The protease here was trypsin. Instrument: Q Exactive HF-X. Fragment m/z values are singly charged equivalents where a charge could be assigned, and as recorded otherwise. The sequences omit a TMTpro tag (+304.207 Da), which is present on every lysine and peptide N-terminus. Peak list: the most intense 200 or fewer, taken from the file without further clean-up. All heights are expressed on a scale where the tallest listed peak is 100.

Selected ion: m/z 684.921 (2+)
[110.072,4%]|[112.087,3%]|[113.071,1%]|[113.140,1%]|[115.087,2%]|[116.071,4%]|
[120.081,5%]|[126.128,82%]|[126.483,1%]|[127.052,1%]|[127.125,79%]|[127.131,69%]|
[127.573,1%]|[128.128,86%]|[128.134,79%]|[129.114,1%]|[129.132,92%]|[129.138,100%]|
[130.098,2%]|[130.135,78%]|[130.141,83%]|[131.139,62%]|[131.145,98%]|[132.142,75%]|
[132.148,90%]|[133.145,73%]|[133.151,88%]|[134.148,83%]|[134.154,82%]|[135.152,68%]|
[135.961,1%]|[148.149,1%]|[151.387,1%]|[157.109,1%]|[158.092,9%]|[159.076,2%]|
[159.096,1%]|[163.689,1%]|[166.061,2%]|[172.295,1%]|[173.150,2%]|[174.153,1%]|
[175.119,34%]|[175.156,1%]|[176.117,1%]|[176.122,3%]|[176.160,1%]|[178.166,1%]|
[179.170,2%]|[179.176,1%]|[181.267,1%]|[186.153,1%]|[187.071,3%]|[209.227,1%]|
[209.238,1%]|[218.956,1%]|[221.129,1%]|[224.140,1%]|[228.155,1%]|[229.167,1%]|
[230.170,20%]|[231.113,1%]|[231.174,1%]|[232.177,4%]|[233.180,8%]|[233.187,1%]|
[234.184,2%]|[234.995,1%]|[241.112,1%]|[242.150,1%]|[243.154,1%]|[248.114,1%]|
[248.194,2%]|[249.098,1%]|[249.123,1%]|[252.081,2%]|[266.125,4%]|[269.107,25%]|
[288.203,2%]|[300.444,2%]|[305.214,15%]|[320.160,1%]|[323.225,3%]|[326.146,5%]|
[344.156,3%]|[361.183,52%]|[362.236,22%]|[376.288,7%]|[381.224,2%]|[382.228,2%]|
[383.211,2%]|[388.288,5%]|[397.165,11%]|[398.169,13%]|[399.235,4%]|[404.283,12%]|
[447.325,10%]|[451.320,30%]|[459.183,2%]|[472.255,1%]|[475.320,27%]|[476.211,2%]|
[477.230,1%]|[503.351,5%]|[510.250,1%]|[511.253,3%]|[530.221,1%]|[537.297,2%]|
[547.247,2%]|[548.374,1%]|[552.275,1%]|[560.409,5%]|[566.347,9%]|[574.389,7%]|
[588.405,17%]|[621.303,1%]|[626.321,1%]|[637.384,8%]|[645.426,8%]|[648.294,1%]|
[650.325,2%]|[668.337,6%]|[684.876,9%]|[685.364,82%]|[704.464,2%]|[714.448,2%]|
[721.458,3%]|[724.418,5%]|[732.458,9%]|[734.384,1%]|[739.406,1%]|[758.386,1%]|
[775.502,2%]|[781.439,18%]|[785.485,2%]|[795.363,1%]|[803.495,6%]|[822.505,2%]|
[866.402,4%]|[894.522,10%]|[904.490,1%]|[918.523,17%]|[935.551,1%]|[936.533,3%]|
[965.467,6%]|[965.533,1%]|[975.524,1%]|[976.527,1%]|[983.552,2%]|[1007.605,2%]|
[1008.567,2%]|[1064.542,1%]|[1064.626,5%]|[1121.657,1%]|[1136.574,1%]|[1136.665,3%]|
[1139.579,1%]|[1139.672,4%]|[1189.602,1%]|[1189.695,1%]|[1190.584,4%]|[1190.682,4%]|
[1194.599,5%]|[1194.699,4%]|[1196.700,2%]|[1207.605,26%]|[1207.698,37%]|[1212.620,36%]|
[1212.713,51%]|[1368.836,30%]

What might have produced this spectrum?
GLLGSADK (confidence 0.99)

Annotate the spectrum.
126.128 tag reporter, 127.125 tag reporter, 127.131 tag reporter, 128.128 tag reporter, 128.134 tag reporter, 129.132 tag reporter, 129.138 tag reporter, 130.135 tag reporter, 130.141 tag reporter, 131.139 tag reporter, 131.145 tag reporter, 132.142 tag reporter, 132.148 tag reporter, 133.145 tag reporter, 133.151 tag reporter, 134.148 tag reporter, 134.154 tag reporter, 135.152 tag reporter, 305.214 whole tag, 362.236 b1, 447.325 a2, 451.320 y1, 475.320 b2, 560.409 a3, 566.347 y2, 588.405 b3, 637.384 y3, 645.426 b4, 704.464 a5, 714.448 b5-H2O, 724.418 y4, 732.458 b5, 775.502 a6, 781.439 y5, 785.485 b6-H2O, 803.495 b6, 894.522 y6, 918.523 b7, 1007.605 y7, 1368.836 precursor

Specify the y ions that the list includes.
y1, y2, y3, y4, y5, y6 and y7.

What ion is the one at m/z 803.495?
Identity of m/z 803.495: b6 - the first 6 residues (GLLGSA), charge 1+.

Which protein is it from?
FAST kinase domain-containing protein 4 (TBRG4, Q969Z0), residues 502 to 509.

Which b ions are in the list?
b1, b2, b3, b4, b5, b6 and b7.